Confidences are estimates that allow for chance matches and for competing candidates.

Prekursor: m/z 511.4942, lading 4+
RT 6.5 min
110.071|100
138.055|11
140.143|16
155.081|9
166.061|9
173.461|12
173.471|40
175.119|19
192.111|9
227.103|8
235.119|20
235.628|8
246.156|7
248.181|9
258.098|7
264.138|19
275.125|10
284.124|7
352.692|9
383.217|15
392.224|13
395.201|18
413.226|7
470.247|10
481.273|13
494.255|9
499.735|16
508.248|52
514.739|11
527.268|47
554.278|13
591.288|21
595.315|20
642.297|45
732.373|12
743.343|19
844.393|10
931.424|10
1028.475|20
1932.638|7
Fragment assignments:
m/z 110.071: imm H
m/z 155.081: int GP
m/z 175.119: y1
m/z 192.111: y3^2
m/z 227.103: int PE
m/z 235.628: y4^2
m/z 246.156: y2
m/z 264.138: y5^2
m/z 284.124: int GPE
m/z 383.217: y3
m/z 395.201: b5^2
m/z 470.247: y4
m/z 481.273: b2
m/z 499.735: b7-17^2
m/z 508.248: b7^2
m/z 514.739: y10^2
m/z 527.268: y5
m/z 591.288: b9-18^2
m/z 595.315: b3
m/z 642.297: y6
m/z 732.373: b4
m/z 743.343: y7
m/z 844.393: y8
m/z 931.424: y9
m/z 1028.475: y10
Candidates, best first: {"[TMT6plex]-NHNHGPEPSTTN[Deamidated]GSHAR": 0.99}
Modified residues: a TMT 6/10/11-plex tag on the N-terminus and deamidation on N12
Molecular formula: C80[13C]4H128N29[15N]O30
Calculated monoisotopic mass: 2041.9517 Da
Precursor mass error: -2.0 ppm
Bond coverage: 14 of 16
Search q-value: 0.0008

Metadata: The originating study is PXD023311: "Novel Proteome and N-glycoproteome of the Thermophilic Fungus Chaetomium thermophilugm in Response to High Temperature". Species of origin: Thermochaetoides thermophila. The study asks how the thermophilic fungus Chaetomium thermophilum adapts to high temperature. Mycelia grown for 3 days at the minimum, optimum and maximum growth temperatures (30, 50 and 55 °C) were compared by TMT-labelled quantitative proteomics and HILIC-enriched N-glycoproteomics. Experimental condition: strain: CGMCC 3.17990; material: mycelium; medium: CCM medium; time: 3 days growth; temperature: 30, 50 and 55 °C mixed in one TMT set; fraction: 1. The protease used was trypsin. Setup: Q Exactive Plus, HCD.